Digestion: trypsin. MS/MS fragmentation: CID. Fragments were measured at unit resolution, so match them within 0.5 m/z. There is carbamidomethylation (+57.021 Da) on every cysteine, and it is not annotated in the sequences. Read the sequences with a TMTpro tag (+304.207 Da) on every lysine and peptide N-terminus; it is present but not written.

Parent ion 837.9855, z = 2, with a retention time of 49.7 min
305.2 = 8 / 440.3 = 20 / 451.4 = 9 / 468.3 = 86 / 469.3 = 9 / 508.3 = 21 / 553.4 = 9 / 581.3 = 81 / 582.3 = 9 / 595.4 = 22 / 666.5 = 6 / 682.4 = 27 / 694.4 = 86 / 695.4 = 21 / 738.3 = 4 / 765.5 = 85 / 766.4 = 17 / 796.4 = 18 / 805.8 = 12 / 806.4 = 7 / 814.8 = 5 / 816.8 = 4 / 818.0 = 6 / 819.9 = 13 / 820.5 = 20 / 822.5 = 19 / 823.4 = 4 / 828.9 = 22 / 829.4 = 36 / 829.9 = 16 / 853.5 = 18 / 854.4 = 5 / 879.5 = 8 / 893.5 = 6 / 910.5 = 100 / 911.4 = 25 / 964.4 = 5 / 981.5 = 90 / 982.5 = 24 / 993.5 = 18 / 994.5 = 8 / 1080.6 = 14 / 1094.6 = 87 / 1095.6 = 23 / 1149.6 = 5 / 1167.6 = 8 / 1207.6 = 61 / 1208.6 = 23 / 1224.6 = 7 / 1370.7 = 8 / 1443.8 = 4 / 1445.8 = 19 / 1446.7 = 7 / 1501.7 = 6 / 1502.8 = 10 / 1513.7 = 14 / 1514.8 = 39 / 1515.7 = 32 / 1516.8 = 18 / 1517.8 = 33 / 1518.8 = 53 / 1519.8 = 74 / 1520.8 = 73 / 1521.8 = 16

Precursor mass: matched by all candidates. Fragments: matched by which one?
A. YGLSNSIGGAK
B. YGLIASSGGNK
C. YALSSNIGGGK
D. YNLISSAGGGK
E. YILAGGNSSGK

Select E (YILAGGNSSGK).

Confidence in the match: 99%
What each peak is: 451.4: y1, 508.3: y2, 595.4: y3, 682.4: y4, 796.4: y5, 853.5: y6, 910.5: y7, 981.5: y8, 1094.6: y9, 1207.6: y10, 468.3: b1, 581.3: b2, 694.4: b3, 765.5: b4, 822.5: b5, 879.5: b6, 993.5: b7, 1080.6: b8, 1167.6: b9, 1224.6: b10, 893.5: y7-NH3, 964.4: y8-NH3, 1149.6: b9-H2O, 440.3: a1, 553.4: a2, 666.5: a3, 828.9: precursor-H2O++, 469.3: b1 iso1, 582.3: b2 iso1, 695.4: b3 iso1, 766.4: b4 iso1, 823.4: b5 iso1, 854.4: y6 iso1, 911.4: y7 iso1, 982.5: y8 iso1, 994.5: b7 iso1, 1095.6: y9 iso1, 1208.6: y10 iso1